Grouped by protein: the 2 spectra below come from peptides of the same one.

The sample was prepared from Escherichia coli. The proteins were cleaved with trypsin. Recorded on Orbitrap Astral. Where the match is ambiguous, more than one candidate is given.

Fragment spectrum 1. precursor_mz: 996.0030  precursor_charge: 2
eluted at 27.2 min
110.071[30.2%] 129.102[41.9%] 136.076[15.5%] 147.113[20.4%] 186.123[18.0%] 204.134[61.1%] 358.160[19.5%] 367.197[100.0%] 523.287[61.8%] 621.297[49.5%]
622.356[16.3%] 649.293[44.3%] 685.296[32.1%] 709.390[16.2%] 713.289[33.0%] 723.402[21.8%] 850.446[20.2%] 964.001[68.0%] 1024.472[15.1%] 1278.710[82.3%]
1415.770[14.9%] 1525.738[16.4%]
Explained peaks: y3 at 367.197, y12 at 1278.710, precursor-CH4SO++ at 964.001, y5 at 523.287, y2 at 204.134, b6-CH4SO at 649.293, y1-H2O at 129.102, b6 at 713.289, a6 at 685.296, imm H at 110.071, y7 at 723.402, y1 at 147.113, b3 at 358.160, y2-H2O at 186.123, b14 at 1525.738, y6 at 622.356, imm Y at 136.076, b9 at 1024.472, y13 at 1415.770
Top hit: LDEAM[Oxidation]HPLTLMTVGVYGK
Reliability: very strong, 99%

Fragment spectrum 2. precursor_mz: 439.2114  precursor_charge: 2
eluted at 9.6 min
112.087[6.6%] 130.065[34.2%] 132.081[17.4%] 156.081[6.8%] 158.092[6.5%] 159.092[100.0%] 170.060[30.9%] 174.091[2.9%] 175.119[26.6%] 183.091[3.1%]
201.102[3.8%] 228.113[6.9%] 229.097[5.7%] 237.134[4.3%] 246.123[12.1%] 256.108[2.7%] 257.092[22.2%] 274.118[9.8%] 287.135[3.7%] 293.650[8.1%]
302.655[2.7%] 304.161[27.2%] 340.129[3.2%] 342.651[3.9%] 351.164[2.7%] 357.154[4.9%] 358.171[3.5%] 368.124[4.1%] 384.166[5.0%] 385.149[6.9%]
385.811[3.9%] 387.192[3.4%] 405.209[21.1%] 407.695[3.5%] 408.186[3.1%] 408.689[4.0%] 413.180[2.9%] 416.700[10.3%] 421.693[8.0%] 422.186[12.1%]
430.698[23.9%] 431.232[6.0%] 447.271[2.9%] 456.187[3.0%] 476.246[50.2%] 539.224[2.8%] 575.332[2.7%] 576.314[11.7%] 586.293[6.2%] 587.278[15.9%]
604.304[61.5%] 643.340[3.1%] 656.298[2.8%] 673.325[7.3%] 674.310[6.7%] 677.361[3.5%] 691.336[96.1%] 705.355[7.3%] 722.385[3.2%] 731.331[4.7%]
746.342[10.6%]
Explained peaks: imm W at 159.092, y6 at 691.336, y5 at 604.304, y4 at 476.246, y2 at 304.161, y1 at 175.119, precursor-NH3++ at 430.698, y3 at 405.209, y5-NH3 at 587.278, a2 at 246.123, b2 at 274.118, y5-H2O++ at 293.650, y6-H2O at 673.325, b3-NH3 at 385.149, y6-NH3 at 674.310, imm R-NH3 at 112.087, y1-NH3 at 158.092, y5-H2O at 586.293, b3-H2O at 384.166, y2-NH3 at 287.135, b4-NH3 at 456.187, b2-H2O at 256.108, y5++ at 302.655
Top hit: WSQATER
Reliability: very strong, 99%

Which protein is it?
Protein-methionine-sulfoxide reductase catalytic subunit MsrP (msrP, Q8XB74).

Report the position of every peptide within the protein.
LDEAMHPLTLMTVGVYGK (210-227), WSQATER (290-296).

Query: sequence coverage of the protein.
Of the 334 residues in the protein, the peptides cover 25, or 7%.